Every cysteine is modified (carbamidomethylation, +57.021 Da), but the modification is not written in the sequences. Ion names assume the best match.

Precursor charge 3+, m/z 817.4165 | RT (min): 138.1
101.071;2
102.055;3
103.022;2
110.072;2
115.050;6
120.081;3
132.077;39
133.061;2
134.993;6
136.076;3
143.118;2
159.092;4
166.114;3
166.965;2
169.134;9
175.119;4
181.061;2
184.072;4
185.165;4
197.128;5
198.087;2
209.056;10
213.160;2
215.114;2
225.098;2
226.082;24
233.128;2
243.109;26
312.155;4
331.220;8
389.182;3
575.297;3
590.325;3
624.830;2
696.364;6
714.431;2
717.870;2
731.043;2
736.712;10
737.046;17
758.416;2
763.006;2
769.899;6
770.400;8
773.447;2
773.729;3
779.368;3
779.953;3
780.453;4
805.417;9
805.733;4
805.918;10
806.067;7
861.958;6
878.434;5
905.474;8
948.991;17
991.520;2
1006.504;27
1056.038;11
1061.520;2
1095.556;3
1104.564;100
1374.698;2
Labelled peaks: 101.07 -> immonium Q; 120.08 -> immonium F; 159.09 -> immonium W; 166.11 -> y2++; 169.13 -> internal PV-CO; 175.12 -> y1; 197.13 -> internal PV; 215.11 -> a2; 225.10 -> b2-H2O; 226.08 -> b2-NH3; 243.11 -> b2; 312.16 -> internal PVD; 331.22 -> y2; 696.36 -> y11++; 736.71 -> y19+++; 737.05 -> y19+++ iso1; 769.90 -> y12++; 770.40 -> y12++ iso1; 805.42 -> y13++; 805.92 -> y13++ iso1; 861.96 -> y14++; 905.47 -> y15++; 948.99 -> y16++; 1006.50 -> y17++; 1056.04 -> y18++; 1095.56 -> y19-H2O++; 1104.56 -> y19++; 1374.70 -> y11-NH3
Best hit: NQPVDSSLAFPWTFPFGIDRR (prob. 0.99)
Modified residues: none | Formula: C114H164N30O31 | Calculated monoisotopic mass: 2449.2179 Da | Bond coverage: 11 of 20 | Protein match: Zinc finger and BTB domain-containing protein 44 (ZBTB44, Q8NCP5) | Organism: Homo sapiens | Neutral mass: 2449.228 Da | Residues whose order the peaks leave open: N1-Q2, P11-D19

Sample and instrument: The sample was taken from Homo sapiens. Experimental condition: strain: U2OS; material: cells; extract: SUMO-modified peptides enriched; method: Q Exactive HF, unfractionated; fraction: unfractionated. Protease for the digest: trypsin. Peptide fragmentation: HCD.